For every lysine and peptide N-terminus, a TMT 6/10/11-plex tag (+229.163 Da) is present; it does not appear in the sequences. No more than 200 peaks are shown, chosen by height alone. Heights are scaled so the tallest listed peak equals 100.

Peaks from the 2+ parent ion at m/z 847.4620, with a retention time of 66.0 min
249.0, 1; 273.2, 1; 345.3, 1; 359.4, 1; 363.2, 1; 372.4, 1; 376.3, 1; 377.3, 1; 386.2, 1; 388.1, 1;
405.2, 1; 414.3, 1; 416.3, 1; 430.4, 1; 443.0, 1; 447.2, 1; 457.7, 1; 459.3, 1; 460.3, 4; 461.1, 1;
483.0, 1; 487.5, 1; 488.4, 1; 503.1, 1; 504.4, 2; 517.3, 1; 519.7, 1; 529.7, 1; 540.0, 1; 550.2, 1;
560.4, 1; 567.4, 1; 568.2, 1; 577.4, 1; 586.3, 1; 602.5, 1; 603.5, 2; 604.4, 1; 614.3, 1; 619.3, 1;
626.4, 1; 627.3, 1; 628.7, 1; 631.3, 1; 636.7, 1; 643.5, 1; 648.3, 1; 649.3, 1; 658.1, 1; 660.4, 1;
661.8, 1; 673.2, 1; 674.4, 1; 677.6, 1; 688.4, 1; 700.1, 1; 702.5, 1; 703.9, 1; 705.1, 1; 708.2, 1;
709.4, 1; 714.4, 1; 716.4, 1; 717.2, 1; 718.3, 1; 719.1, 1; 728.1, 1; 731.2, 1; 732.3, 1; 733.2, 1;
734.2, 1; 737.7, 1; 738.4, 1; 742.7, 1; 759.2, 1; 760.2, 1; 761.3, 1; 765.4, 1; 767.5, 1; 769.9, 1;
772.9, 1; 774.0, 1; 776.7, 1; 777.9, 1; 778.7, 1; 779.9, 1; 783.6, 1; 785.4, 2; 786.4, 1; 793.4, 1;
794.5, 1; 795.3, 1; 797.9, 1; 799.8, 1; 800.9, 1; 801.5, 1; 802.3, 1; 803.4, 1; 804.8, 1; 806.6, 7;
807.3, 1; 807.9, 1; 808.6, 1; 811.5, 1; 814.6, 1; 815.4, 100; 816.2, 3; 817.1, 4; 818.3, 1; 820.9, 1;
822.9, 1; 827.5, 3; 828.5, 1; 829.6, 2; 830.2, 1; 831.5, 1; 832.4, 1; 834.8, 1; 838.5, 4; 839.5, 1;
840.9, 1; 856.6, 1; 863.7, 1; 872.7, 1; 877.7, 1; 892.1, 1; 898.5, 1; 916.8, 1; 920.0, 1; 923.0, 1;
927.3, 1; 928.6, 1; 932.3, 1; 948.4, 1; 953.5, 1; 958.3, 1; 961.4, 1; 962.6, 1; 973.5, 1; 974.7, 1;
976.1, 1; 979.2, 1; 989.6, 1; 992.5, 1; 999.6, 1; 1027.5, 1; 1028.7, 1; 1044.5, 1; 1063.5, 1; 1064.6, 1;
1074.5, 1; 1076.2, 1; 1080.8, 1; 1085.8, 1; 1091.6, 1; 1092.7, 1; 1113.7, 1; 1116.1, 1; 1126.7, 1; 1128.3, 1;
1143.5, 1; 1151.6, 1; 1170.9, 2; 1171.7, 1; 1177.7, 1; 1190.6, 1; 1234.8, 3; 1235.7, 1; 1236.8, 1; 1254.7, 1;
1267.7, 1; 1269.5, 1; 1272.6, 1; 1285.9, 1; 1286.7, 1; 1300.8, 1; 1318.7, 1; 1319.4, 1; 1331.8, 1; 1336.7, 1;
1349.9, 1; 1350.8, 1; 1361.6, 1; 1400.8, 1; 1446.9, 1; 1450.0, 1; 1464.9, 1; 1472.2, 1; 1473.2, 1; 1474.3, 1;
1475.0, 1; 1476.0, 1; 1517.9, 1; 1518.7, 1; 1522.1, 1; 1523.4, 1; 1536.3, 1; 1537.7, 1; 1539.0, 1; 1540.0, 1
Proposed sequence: DDGNTIM[+15.9949]VVQK
Chance of being right: 90%
Chemical formula: C66[13C]8H126N16[15N]2O24S | Calculated mass: 1692.9122 Da | Intensity explained: 10% | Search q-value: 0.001 | Precursor neutral mass: 1692.909 Da
Matched peaks: b2 (460.3); b2 13C (461.1); y2 (504.4); y3 (603.5); y3 13C (604.4); b6-H2O (827.5); b6-H2O 13C (828.5); precursor-H2O++ (838.5); y9 (1234.8); y9 13C (1235.7)

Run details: The protease used was trypsin. Precursors were fragmented using CID; instrument: Orbitrap Fusion Lumos. Expect fragment mass errors of up to 0.5 m/z.